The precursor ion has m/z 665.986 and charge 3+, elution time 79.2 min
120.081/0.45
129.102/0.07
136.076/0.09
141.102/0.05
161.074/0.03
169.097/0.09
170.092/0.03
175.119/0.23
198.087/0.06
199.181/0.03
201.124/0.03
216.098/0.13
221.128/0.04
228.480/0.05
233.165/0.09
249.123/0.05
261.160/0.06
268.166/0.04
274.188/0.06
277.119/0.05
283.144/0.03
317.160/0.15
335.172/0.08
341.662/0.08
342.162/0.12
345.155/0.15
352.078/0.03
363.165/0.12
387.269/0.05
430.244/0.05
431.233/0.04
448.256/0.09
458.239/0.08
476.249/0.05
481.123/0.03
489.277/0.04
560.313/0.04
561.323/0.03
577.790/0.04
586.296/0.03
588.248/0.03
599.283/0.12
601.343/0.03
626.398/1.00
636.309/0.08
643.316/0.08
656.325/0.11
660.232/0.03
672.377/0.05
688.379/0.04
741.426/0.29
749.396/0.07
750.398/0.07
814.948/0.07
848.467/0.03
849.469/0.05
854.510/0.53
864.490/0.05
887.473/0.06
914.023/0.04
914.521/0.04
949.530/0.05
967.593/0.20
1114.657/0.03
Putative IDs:
#1 GMESLEDTFVSQANALQR (60%)
#2 another sequence or form (40%)
Observed mass: 1994.936 Da
Fragment annotation: 175.119 y1; 601.343 y5; 672.377 y6; 887.473 y8; 161.074 a2; 120.081 immonium F

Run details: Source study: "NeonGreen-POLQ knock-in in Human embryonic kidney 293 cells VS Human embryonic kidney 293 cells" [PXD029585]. The sample under study is from Homo sapiens. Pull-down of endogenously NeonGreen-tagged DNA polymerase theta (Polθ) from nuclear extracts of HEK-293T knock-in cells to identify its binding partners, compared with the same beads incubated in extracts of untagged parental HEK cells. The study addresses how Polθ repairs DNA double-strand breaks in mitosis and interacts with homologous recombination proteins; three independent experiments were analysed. Sample conditions: strain: HEK-293T; material: nuclear extract; extract: mNeonGreen-Trap immunoprecipitation. The proteins had been digested by trypsin. Which instrument and fragmentation? Orbitrap Exploris 480 and HCD.